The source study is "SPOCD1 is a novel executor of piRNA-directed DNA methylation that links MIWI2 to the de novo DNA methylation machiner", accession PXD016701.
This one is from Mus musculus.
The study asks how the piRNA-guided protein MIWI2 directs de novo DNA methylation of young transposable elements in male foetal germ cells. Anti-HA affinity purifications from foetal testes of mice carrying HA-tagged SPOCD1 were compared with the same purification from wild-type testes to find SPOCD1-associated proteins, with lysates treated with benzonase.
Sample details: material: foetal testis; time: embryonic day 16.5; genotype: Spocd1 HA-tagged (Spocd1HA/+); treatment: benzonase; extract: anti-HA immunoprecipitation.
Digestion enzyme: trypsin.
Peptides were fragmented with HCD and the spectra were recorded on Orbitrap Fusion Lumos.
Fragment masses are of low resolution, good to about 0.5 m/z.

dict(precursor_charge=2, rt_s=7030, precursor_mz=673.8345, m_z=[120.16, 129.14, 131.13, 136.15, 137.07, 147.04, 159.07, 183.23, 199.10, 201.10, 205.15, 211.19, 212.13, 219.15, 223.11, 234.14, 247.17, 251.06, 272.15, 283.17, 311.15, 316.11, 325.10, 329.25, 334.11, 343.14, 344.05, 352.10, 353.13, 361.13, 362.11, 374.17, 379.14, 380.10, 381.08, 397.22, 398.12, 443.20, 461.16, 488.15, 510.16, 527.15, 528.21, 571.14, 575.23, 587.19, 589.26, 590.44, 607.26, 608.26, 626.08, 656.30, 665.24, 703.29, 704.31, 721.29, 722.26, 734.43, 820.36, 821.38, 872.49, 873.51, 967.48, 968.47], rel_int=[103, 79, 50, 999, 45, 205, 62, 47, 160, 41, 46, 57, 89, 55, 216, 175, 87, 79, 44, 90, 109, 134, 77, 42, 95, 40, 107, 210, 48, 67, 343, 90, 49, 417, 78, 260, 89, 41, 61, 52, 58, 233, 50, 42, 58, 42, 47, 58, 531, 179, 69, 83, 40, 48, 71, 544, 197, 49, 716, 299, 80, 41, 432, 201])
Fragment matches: 136.15 is imm(Y); 820.36 is y7+; 721.29 is y6+; 607.26 is y5+; 967.48 is y8+; 380.10 is b3+; 362.11 is b3-H2O+; 821.38 is y7+ iso1; 397.22 is y3+; 527.15 is b4+; 352.10 is a3+; 147.04 is y1+; 968.47 is y8+ iso1; 608.26 is y5+ iso1; 234.14 is y2+; 199.10 is b2-H2O+; 120.16 is imm(F); 398.12 is y3+ iso1; 129.14 is y1-H2O+; 381.08 is b3+ iso1; 704.31 is y6-NH3+; 626.08 is b5+; 361.13 is y6++; 528.21 is b4+ iso1; 379.14 is y3-H2O+; 703.29 is y6-H2O+; 589.26 is y5-H2O+
Likeliest peptide: [Acetyl]-SSYFVNPLYSK
Confidence in the match: 0.99
PTMs: acetylation on the N-terminus
Molecular formula: C64H91N13O19
Monoisotopic mass: 1345.6554 Da
Precursor error: -0.7 ppm
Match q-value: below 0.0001
Protein match: Homeobox protein Hox-D8 (Hoxd8, P23463)
Residues: 2-12
Organism: Mus musculus
Residues the ladder does not order: S1-Y3, P7-L8